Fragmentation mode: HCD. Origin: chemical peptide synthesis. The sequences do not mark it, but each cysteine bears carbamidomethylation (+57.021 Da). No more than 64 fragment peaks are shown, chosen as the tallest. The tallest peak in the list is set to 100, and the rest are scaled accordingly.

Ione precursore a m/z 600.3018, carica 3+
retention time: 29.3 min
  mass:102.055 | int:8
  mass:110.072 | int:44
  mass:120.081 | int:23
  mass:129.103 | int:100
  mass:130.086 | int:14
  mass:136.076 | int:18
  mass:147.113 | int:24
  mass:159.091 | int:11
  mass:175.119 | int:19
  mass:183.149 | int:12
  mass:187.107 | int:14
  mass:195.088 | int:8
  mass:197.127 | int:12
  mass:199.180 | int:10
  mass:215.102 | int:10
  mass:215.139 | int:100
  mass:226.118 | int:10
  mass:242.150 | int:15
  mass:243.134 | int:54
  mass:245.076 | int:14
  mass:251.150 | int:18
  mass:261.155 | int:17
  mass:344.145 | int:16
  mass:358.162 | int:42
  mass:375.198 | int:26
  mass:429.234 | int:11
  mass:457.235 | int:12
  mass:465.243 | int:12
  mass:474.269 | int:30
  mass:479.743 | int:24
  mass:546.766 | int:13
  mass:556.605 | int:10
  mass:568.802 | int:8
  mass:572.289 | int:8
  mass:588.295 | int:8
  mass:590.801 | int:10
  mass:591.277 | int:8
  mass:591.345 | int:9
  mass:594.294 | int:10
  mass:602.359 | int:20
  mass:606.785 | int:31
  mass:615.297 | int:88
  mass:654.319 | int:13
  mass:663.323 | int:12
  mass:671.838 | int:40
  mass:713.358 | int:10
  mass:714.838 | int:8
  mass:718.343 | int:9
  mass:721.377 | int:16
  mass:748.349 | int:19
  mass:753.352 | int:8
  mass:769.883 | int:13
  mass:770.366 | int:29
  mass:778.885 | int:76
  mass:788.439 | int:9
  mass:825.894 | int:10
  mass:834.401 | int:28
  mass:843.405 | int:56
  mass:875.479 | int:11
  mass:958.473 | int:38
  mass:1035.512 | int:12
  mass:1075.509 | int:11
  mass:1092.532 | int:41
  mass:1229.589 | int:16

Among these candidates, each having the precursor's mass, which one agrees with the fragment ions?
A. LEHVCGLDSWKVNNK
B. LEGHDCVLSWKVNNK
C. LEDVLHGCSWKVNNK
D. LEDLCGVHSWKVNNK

C
Matches among the b and y ions: 12 for A, 12 for B, 21 for C and 14 for D.

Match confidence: 99%
Interpreted peaks:
imm. E 102.055
imm. H 110.072
y1-18 129.103
y1-17 130.086
y1 147.113
imm. W 159.091
int. DV-28 187.107
int. HG 195.088
int. DV 215.102
a2 215.139
b2 243.134
int. ED 245.076
int. LH 251.150
y2 261.155
int. EDV 344.145
b3 358.162
y3 375.198
y7-18^2 429.234
b4 457.235
int. DVLH 465.243
y4 474.269
y9^2 546.766
parent-18^3 594.294
y5 602.359
y10-17^2 606.785
y10^2 615.297
b11-18^2 654.319
b11^2 663.323
y11^2 671.838
y12^2 721.377
b13^2 769.883
y13-17^2 770.366
y13^2 778.885
y6 788.439
y14-18^2 834.401
y14^2 843.405
y7 875.479
y8 1035.512
y9-17 1075.509
y9 1092.532
y10 1229.589